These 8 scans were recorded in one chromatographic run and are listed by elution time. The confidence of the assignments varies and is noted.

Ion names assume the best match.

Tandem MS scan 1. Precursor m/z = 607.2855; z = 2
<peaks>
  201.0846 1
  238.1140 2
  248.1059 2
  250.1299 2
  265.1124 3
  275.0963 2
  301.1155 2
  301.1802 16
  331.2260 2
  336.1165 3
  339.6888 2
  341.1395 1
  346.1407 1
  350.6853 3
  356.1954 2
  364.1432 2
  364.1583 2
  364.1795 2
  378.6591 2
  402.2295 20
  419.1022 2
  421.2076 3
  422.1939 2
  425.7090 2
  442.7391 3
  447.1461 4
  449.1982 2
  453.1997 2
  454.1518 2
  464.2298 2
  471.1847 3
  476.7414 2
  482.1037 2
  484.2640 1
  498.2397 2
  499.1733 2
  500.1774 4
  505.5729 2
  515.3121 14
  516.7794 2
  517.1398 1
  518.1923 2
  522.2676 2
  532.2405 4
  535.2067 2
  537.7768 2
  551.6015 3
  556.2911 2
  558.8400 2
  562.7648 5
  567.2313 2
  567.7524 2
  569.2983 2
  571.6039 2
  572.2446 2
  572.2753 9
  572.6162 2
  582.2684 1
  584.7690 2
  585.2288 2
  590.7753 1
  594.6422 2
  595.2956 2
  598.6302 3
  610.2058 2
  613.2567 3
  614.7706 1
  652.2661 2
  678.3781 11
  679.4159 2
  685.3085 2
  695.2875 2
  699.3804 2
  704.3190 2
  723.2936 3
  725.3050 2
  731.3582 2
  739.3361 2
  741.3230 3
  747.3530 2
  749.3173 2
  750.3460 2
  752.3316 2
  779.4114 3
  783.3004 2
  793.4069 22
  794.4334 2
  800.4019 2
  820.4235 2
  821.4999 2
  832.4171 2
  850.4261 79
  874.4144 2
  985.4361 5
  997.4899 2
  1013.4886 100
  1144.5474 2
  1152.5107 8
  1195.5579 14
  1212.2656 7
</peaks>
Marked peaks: y3 +GPK 301.18; y4 +T 402.23; y5 +I 515.31; y6 +Y 678.38; y6(2+) 339.69; y7 +D 793.41; y8 +G 850.43; y8(2+) 425.71; y9 +Y 1013.49; b2 +AE 201.08; b3 +Y 364.14; y8-H2O 832.42; y9-H2O(2+) 498.24; y10-H2O(2+) 562.76; b3-H2O 346.14; b5-H2O 518.19; int. YGD 336.12; int. GDYI 449.20; int. YGDY 499.17
Proposed peptide: AEYGDYITGPK, very high, 99%
PTMs: none; Theoretical neutral mass: 1212.5663 Da; Matched intensity: 59%; Cleavages seen: 7 of 10; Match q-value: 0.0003; Termini: one end was not made by the enzyme

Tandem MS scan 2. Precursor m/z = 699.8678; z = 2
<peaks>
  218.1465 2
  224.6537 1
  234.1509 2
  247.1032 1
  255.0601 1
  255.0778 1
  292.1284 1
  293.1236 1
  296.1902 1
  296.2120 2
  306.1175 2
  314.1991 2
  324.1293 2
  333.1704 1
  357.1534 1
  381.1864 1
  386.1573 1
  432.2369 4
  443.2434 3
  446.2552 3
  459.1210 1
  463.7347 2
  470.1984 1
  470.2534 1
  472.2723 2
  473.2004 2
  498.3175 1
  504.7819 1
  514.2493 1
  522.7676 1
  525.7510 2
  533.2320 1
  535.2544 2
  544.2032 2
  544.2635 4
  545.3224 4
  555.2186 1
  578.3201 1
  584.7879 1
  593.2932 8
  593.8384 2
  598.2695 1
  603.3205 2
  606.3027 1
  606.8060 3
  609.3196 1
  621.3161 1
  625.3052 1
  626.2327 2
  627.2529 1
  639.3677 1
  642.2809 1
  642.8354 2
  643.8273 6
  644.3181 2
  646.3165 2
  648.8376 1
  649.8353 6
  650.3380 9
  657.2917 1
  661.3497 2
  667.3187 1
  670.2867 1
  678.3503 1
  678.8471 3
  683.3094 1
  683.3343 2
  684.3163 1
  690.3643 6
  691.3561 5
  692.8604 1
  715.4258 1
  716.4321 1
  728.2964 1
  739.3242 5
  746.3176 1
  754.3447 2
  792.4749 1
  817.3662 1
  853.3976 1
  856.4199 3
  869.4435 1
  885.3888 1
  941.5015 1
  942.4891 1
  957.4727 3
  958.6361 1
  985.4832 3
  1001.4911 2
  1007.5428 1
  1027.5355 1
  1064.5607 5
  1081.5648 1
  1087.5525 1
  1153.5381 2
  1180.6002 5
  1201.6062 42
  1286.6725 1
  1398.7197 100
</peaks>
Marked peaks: y2 +AK 218.15; y3 +D 333.17; y4 +V 432.24; y5 +I 545.32; y7 +GI 715.43; y9 +EY 1007.54; y10 +G 1064.56; y11 +H 1201.61; y12(2+) +P 649.84; b6 683.31; b8 +GI 853.40; b11 +IVD 1180.60; precursor-H2O(2+) 690.36; y12(2+) iso1 650.34; b6 iso1 684.32; y7 iso1 716.43
Proposed peptide: VPHGEYGIIVDAK picked at isotope +1, very high, 99%
PTMs: none; Theoretical neutral mass: 1396.7351 Da; Matched intensity: 27%; Cleavages seen: 9 of 12; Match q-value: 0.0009

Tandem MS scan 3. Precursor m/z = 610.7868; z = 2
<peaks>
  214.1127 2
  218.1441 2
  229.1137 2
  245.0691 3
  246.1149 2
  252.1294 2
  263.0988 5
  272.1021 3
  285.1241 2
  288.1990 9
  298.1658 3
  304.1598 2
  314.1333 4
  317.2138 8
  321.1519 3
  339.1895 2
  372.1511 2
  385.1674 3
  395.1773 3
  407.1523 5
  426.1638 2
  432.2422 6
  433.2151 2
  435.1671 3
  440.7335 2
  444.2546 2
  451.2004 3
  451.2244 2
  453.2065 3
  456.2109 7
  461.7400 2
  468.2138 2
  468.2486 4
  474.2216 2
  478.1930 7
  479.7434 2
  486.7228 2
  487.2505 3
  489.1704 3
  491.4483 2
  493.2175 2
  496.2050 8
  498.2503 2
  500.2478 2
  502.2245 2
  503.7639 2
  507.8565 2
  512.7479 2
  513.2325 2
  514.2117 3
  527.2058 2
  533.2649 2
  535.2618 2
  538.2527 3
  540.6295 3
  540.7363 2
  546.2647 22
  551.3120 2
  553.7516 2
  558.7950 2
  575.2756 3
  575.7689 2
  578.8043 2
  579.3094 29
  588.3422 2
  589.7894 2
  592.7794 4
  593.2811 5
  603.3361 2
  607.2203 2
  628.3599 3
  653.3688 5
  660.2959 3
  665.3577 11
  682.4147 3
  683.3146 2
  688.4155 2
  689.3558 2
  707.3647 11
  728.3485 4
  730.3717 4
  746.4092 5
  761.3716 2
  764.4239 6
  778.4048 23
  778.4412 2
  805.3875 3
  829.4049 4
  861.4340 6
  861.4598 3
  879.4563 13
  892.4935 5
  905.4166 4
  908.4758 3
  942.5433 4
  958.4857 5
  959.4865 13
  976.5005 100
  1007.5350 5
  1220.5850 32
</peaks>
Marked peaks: y3 +GLK 317.21; y4 +D 432.24; y5 +F 579.31; y6 +Q 707.36; y7 +A 778.40; y8 +T 879.46; y9 +P 976.50; y10(2+) +D 546.26; b5 514.21; y6-H2O 689.36; y7-NH3 761.37; y8-H2O 861.43; y9-H2O 958.49; y9-NH3 959.49; y9-H2O(2+) 479.74; b5-H2O 496.21; a3 314.13; int. FD 263.10; int. DPTA 385.17; int. PTAQFD 660.30
Proposed peptide: EDPTAQFDGLK, very high, 99%
PTMs: none; Theoretical neutral mass: 1219.5721 Da; Matched intensity: 50%; Cleavages seen: 8 of 10; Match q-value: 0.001; Termini: one end was not made by the enzyme

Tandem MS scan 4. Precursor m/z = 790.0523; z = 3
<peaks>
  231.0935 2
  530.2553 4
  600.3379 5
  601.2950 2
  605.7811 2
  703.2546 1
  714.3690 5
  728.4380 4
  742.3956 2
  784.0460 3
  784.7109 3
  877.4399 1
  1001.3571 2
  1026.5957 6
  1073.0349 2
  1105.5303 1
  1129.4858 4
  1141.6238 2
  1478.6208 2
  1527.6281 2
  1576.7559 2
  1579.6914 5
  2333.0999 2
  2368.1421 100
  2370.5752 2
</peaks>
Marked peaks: y5 600.34; y6 +K 728.44; y9 +QGI 1026.60; y10 +D 1141.62; b8 1001.36; b13 1527.63; precursor-H2O(3+) 784.05; precursor 2368.14
Proposed peptide: HSQC(cam)TEEELLDQGIKPNTIR, high, 90%
PTMs: carbamidomethylation on C4; Theoretical neutral mass: 2367.1489 Da; Matched intensity: 75%; Cleavages seen: 6 of 19; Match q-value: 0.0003; Termini: one end was not made by the enzyme

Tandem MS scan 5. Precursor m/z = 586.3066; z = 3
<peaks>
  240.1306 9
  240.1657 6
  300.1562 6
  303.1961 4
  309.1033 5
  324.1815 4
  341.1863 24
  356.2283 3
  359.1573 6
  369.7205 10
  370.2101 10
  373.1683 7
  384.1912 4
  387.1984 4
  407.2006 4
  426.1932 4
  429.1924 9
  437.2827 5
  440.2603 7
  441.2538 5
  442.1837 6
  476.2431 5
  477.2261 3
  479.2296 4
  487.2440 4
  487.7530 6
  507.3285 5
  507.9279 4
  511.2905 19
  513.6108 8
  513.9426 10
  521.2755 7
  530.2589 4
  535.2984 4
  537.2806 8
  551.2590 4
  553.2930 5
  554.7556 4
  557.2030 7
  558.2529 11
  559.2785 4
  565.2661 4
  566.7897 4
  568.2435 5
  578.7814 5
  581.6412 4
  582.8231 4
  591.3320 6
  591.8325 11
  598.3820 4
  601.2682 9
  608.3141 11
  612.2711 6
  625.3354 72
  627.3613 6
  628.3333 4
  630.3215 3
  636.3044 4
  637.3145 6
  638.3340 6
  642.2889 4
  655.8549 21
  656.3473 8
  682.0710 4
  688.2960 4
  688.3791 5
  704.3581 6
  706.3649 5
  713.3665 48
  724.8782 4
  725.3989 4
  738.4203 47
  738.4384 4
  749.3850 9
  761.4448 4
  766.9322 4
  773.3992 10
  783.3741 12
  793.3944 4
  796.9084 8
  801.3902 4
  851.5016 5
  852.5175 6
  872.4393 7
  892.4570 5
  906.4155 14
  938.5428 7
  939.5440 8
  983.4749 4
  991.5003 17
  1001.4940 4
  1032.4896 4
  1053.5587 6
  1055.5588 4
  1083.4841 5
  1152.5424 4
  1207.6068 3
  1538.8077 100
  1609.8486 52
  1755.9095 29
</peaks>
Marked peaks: y3 +HGK 341.19; y4 +V 440.26; y5 +A 511.29; y6 +N 625.34; y7 +I 738.42; y7(2+) 369.72; y8 +I 851.50; y9 +S 938.54; y10 +D 1053.56; y11(2+) +K 591.33; y12(2+) +E 655.85; y13(2+) +D 713.37; y14 +L 1538.81; y14(3+) 513.61; y15 +A 1609.85; b6 704.36; b8 +DS 906.42; b10(2+) +II 566.79; y6-NH3 608.31; y11-NH3(2+) 582.82; b5-H2O 558.25; b9-H2O 1001.49; b15-H2O(2+) 796.91; int. ALD 300.16; int. DEK 373.17; int. ALDE 429.19; y14(3+) iso1 513.94; y9 iso1 939.54
Proposed peptide: FALDEKDSIINAVHGK, very high, 99%
PTMs: none; Theoretical neutral mass: 1755.9155 Da; Matched intensity: 57%; Cleavages seen: 13 of 15; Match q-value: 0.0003; Termini: one end was not made by the enzyme

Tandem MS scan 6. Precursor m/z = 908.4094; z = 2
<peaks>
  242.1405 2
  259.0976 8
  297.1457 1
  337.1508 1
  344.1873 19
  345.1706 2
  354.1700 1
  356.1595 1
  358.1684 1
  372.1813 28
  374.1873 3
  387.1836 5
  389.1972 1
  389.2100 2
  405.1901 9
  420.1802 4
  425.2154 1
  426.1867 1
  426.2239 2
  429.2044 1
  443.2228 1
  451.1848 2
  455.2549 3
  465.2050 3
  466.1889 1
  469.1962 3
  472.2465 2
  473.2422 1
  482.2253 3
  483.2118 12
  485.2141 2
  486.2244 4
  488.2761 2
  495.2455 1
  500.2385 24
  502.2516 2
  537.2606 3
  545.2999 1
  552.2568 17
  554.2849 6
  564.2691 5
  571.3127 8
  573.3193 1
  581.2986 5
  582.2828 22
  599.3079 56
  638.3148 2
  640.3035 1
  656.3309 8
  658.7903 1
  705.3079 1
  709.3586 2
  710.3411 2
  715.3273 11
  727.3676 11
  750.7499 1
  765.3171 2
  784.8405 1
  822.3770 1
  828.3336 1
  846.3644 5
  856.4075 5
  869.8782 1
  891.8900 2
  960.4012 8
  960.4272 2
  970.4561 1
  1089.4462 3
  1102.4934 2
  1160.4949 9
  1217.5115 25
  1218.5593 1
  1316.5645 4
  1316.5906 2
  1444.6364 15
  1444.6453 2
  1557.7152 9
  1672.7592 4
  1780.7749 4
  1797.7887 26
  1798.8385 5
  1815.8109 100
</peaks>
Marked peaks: none made
Proposed peptide: no confident match

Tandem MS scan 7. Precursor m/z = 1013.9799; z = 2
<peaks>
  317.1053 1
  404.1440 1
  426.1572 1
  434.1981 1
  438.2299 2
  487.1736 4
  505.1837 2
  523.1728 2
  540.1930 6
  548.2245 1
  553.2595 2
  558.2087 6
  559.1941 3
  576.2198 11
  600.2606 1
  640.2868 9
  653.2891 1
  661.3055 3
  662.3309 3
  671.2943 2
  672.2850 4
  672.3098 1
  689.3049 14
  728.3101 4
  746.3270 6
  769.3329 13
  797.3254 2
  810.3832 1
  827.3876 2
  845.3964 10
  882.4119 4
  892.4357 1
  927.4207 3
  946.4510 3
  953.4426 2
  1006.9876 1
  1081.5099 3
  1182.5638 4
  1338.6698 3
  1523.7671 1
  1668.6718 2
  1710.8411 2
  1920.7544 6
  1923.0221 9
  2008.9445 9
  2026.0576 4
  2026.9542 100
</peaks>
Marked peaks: y4 438.23; y5 +D 553.26; y6 +S 640.29; y7 +E 769.33; y8 +I 882.41; y9 +A 953.44; y10 +Q 1081.51; y11 +T 1182.56; y13 +GV 1338.67; y17 1710.84; b3 +SND 317.11; b4 +S 404.14; b5 +T 505.18; b6 +A 576.22; b7 +L 689.30; b8 +G 746.33; b9 +V 845.40; b10 +T 946.45; y13-NH3(2+) 661.31; b5-H2O 487.17; b6-H2O 558.21; b6-NH3 559.19; b7-H2O 671.29; b7-NH3 672.29; b8-H2O 728.31; b9-H2O 827.39; a6 548.22; precursor 2026.95
Proposed peptide: SNDSTALGVTQAIESDYAGK, very high, 99%
PTMs: none; Theoretical neutral mass: 2025.9491 Da; Matched intensity: 79%; Cleavages seen: 14 of 19; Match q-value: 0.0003; Termini: one end was not made by the enzyme

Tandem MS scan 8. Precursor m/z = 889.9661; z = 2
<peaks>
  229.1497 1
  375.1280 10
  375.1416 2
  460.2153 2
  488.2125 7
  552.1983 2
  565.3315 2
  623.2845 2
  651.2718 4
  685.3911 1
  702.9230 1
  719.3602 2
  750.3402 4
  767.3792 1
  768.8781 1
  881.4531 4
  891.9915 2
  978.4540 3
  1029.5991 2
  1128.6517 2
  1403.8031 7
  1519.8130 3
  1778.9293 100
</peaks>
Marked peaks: y9 1029.60; y10 +V 1128.65; y13 +DLY 1519.81; b3 +C(cam)VD 375.13; b4 +L 488.21; b5 +Y 651.27; b6 +V 750.34; b8 +DL 978.45; b13(2+) 767.38; y2-NH3 229.15; y6-NH3 685.39; a4 460.22; precursor-NH3(2+) 881.45; precursor 1778.93
Proposed peptide: C(cam)VDLYVDLVKNN(deam)VVK, low, 45%; else C(cam)VDLYVDLVKN(deam)NVVK, low, 45%
The peaks do not settle the modification site.

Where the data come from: For digestion, trypsin was used.